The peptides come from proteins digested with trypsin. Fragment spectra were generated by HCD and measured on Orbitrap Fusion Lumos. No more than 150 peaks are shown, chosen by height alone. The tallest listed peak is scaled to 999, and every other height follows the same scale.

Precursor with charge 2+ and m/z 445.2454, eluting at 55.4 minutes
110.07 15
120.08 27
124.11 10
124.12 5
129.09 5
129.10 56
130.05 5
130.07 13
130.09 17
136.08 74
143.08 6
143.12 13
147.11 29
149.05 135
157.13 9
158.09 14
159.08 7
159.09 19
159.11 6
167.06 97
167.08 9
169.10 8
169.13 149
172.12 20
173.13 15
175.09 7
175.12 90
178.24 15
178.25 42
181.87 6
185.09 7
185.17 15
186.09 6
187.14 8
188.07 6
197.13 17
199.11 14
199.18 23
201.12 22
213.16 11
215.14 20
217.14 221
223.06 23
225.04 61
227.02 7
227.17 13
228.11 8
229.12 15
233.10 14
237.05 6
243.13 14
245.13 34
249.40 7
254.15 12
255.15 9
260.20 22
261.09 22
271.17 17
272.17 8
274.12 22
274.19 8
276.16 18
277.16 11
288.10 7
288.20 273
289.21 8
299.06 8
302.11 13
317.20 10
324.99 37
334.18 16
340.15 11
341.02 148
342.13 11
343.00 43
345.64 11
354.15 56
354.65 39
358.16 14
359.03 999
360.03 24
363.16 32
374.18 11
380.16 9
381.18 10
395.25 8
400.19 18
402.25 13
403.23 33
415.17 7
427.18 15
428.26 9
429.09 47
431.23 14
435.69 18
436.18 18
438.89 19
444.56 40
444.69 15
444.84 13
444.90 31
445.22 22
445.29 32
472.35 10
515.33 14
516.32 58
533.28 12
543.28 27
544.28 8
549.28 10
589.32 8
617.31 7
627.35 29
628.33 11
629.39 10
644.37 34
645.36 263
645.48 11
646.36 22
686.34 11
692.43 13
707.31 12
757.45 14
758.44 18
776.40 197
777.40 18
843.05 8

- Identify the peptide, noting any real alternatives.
  IMELDIR [0.99]

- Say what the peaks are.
  175.12 = y1, 288.20 = y2, 403.23 = y3, 516.32 = y4, 645.36 = y5, 776.40 = y6, 245.13 = b2, 374.18 = b3, 158.09 = y1-NH3, 271.17 = y2-NH3, 627.35 = y5-H2O, 628.33 = y5-NH3, 217.14 = a2, 340.15 = int ELD-H2O, 358.16 = int ELD, 289.21 = y2 13C, 646.36 = y5 13C, 777.40 = y6 13C

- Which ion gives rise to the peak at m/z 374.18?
  Ion b3 is the peak at m/z 374.18: the first 3 residues (IME), charge 1+.